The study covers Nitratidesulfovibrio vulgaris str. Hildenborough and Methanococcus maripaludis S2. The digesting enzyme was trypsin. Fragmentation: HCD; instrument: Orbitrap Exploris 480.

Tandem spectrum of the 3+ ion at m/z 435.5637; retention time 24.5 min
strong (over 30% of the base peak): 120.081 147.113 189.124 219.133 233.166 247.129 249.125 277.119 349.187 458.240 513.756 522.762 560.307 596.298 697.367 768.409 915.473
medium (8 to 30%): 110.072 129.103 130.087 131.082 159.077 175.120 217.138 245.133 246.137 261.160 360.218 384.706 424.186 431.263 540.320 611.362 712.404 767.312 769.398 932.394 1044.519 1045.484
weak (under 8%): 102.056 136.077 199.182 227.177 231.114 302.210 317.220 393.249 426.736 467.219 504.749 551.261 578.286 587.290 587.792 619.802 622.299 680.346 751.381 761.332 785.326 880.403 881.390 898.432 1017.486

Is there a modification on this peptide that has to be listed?
No, none to report.

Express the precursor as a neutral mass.
It comes to 1303.669 Da, via (m/z − 1.00728) × 3.

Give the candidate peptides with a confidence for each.
* IFEFAHENGLK (99%)

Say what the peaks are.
{"102.056": "immonium E", "110.072": "immonium H", "120.081": "immonium F", "129.103": "y1-H2O", "130.087": "y1-NH3", "147.113": "y1", "233.166": "a2", "249.125": "internal-FE-CO", "261.160": "b2", "277.119": "internal-FE", "317.220": "y3", "349.187": "y6^2", "384.706": "y7^2", "424.186": "internal-FEF", "431.263": "y4", "458.240": "y8^2", "513.756": "y9-H2O^2", "522.762": "y9^2", "560.307": "y5", "587.290": "y10-H2O^2", "587.792": "y10-H2O^2 M+1", "596.298": "y10^2", "680.346": "y6-NH3", "697.367": "y6", "751.381": "y7-NH3", "768.409": "y7", "915.473": "y8", "1017.486": "a9", "1044.519": "y9", "1045.484": "b9"}

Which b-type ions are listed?
b2 and b9.

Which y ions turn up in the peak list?
y1, y3, y4, y5, y6, y7, y8, y9 and y10.

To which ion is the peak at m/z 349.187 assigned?
Peak m/z 349.187 -> y6^2: the last 6 residues (HENGLK), charge 2+.